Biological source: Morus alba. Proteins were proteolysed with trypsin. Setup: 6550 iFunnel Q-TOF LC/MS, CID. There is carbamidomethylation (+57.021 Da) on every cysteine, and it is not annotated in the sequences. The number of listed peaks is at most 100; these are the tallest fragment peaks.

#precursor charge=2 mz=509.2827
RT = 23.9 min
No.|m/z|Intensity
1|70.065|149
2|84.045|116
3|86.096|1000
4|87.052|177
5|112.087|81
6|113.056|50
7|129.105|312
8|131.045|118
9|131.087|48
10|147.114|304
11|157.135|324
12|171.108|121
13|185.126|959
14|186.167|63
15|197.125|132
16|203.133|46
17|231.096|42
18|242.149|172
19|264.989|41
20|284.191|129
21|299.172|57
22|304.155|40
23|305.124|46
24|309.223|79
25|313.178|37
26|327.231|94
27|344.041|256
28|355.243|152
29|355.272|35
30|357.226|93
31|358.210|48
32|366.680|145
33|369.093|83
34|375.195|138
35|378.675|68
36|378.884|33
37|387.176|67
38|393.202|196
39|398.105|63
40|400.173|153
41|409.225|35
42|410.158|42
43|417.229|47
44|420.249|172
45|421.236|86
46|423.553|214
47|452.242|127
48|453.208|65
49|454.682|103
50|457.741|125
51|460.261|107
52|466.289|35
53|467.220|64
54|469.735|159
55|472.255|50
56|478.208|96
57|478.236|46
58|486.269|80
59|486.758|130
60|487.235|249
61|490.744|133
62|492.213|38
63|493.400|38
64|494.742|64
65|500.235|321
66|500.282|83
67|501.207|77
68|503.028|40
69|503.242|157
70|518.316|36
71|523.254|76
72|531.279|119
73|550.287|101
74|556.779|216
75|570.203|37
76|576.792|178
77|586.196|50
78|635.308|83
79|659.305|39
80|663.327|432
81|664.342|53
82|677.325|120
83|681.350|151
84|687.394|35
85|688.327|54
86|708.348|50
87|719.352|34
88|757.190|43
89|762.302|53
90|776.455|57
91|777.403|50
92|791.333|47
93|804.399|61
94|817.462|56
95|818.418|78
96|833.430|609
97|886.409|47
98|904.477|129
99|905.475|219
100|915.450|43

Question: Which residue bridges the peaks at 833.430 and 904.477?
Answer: The interval measures 71.047 and matches alanine (A), residue mass 71.037.

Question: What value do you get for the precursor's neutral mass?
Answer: (m/z − 1.00728) × 2 = 1016.551 Da.

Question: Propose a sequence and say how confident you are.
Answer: LAGINETTAK (confidence 98%)

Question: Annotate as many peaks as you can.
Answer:
immonium L/I	86.096
b2	185.126
y8	833.430
y6	663.327
a2	157.135
y1	147.114
y4	420.249
b3	242.149
b7-H2O	681.350
y9	904.477
b5-NH3	452.242
y5-H2O	531.279
immonium E-H2O	84.045
p-H2O++	500.282
y8++	417.229